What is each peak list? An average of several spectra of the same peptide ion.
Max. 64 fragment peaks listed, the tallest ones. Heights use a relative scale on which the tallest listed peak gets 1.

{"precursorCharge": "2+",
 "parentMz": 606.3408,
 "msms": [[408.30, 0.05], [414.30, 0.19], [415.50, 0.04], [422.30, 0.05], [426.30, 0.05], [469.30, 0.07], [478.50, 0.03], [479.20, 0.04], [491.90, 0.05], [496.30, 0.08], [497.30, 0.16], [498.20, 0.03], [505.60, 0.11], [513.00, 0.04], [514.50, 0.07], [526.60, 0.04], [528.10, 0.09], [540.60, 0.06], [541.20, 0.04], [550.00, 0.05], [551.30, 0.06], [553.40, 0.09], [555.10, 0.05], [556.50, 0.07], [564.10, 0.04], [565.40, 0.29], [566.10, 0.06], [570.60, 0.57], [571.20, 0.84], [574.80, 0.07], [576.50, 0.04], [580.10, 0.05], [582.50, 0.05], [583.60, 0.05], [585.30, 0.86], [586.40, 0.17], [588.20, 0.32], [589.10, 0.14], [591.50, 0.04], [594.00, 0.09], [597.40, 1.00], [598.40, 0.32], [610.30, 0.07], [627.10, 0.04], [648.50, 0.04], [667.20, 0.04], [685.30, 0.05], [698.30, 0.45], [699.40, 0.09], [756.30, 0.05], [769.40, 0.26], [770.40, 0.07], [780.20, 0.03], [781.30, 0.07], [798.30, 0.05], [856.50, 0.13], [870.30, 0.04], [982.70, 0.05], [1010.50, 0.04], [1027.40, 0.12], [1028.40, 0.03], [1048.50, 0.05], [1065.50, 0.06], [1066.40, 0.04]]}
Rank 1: IAGNSAIGNPAVK
Confidence in the match: 0.99
Modifications: none; Calculated monoisotopic mass: 1210.6670 Da; Share of listed intensity explained: 48%; Cleavages seen: 8 of 12; From protein: Uncharacterized WD repeat-containing protein C1773.01 (SPBC1773.01, O94560); Residues: 473-485; Order taken from the database: I1-A2, G3-N4, P10-V12
Annotated peaks: y4 414.30; b5-NH3 426.30; b6-H2O 496.30; b6-NH3 497.30; b6-NH3 M+1 498.20; y5 528.10; y6 585.30; y6 M+1 586.40; precursor-H2O^2+ 597.40; b7-NH3 610.30; y7 698.30; y7 M+1 699.40; y8 769.40; b9-NH3 781.30; b9 798.30; y9 856.50; y11-NH3 1010.50; y11 1027.40; y11 M+1 1028.40; b12-NH3 1048.50; b12 1065.50; b12 M+1 1066.40

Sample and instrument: The material is from Schizosaccharomyces pombe. The technique used to fragment the peptides was CID. Fragment masses are of low resolution, good to about 0.5 m/z.